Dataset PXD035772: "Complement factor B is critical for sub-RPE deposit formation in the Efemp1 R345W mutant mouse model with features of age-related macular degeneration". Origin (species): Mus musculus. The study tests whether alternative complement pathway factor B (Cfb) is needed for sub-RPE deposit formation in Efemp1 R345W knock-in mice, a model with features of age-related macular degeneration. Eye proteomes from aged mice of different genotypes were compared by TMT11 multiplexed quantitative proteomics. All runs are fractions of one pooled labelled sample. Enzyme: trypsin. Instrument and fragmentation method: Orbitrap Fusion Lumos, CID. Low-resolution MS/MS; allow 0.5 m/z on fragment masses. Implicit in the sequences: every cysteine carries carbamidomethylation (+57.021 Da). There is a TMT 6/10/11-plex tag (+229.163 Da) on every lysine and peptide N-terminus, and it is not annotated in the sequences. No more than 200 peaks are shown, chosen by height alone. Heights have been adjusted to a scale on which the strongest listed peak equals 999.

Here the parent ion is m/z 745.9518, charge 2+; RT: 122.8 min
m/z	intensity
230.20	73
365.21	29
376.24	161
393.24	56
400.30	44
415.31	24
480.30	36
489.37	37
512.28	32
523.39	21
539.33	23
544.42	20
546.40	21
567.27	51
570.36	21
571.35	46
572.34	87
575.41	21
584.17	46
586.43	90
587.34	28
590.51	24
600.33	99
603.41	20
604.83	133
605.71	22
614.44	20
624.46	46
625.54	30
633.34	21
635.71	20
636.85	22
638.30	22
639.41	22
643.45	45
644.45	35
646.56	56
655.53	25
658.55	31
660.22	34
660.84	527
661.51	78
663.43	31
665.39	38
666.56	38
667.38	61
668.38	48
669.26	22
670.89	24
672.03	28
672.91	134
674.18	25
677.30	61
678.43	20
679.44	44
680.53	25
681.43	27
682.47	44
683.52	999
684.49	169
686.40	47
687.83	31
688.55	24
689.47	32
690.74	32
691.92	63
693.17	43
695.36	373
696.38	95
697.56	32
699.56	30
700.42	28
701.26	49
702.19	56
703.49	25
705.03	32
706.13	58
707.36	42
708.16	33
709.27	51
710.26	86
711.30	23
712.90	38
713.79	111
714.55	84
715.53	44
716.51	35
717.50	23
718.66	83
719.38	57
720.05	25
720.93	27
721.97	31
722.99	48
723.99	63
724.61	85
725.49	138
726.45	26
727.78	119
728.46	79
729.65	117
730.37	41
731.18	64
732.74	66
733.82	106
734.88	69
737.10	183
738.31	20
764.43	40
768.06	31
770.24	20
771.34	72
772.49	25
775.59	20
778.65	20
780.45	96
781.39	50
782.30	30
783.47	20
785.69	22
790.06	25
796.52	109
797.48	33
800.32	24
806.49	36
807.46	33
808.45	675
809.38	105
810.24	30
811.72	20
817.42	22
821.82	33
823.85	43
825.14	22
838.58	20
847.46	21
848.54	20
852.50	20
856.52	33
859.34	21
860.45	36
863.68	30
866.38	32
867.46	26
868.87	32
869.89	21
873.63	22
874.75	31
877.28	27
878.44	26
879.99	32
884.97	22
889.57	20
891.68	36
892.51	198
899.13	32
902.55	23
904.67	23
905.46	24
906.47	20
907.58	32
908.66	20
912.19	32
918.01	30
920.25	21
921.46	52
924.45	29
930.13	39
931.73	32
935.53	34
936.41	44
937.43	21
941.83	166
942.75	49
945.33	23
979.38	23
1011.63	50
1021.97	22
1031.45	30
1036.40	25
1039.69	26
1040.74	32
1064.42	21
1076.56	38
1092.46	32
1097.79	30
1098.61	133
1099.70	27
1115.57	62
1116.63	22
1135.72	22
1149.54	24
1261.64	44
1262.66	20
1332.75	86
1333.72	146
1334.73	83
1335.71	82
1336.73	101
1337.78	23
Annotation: 376.24 y1 +K, 489.37 y2 +L, 586.43 y3 +P, 683.52 y4 +P, 796.52 y5 +L, 1011.63 y7 +SQ, 393.24 b1 +Y, 480.30 b2 +S, 567.27 b3 +S, 695.36 b4 +Q, 808.45 b5 +L, 905.46 b6 +P, 1115.57 b8 +PL, 365.21 a1, 539.33 a3, 780.45 a5, 1098.61 y8 or b8-NH3, 737.10 precursor-H2O^2+, 587.34 y3 isotope, 684.49 y4 isotope, 696.38 b4 isotope, 797.48 y5 isotope, 809.38 b5 isotope, 1116.63 b8 isotope
Peptide: YSSQLPPLK
Confidence: high, 99%
Not ruled out: -
Modifications: only the fixed ones | Chemical formula: C64[13C]8H117N13[15N]2O18 | Calculated monoisotopic mass: 1489.8910 Da | Precursor error: -1.3 ppm | Bond coverage: 8 of 8 | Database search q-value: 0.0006 | Protein match: Corrinoid adenosyltransferase MMAB (Mmab, Q9D273) | Position in protein: 154-162 | Taxon: Mus musculus | Neutral mass: 1489.889 Da